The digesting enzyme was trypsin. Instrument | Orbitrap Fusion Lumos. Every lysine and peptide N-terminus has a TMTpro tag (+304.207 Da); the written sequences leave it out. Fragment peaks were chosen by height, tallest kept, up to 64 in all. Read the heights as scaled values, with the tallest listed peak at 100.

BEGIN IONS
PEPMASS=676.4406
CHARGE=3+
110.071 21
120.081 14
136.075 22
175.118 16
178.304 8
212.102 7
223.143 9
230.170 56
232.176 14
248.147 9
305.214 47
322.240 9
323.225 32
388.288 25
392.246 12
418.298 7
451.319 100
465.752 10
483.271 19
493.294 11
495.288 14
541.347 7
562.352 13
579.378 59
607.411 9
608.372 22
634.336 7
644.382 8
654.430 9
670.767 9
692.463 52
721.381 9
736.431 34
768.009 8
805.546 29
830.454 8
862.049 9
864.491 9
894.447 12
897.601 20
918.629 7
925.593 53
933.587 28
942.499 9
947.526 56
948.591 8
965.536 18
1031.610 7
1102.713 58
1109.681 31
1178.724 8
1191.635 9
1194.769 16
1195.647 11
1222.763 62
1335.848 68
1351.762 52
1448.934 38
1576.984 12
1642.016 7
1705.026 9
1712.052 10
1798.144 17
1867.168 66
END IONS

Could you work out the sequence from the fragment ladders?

Precursor neutral mass is 2026.300 Da (m/z 676.4406, charge state 3+).

y series, C-terminal end first, starting from the mass of water plus a proton (19.018):
y1 451.319: +432.301 = K(+304.21)
y2 579.378: +128.059 = Q
y3 692.463: +113.085 = L/I
y4 805.546: +113.083 = L/I
y5 918.629: +113.083 = L/I
y7 1102.713: +184.084 = perhaps P + S (order unknown)
Step from the final y ion to the whole peptide (MH+): 924.59 = an unread stretch

With a proton (1.007) as the starting point, the b ladder from the N-terminus reads:
b1 392.246: +391.239 = S with the terminal +304.21
b2 493.294: +101.048 = T
b3 925.593: +432.299 = K(+304.21)
b5 1109.681: +184.088 = perhaps P + S (order unknown)
b6 1222.763: +113.082 = L/I
b7 1335.848: +113.085 = L/I
b8 1448.934: +113.086 = L/I
b9 1576.984: +128.050 = Q
Step from the last b ion to MH+ less water: 432.31 = K(+304.21)

Together the steps give STK<gap 184.088>LLLQK, with each open stretch written as its mass. Mass does not tell L from I, so L stands for either.

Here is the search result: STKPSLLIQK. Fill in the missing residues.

184.088 Da is PS, whose residues add up to 184.085.
Calculated mass 2026.297 Da; observed 2026.300 Da.

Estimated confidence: confident
Marked peaks:
305.214 intact tag
392.246 b1+
451.319 y1+
493.294 b2+
562.352 y2-NH3+
579.378 y2+
670.767 prec-NH3+++
692.463 y3+
768.009 y8++
805.546 y4+
897.601 a3+
918.629 y5+
925.593 b3+
1102.713 y7+
1109.681 b5+
1194.769 a6+
1222.763 b6+
1335.848 b7+
1448.934 b8+
1576.984 b9+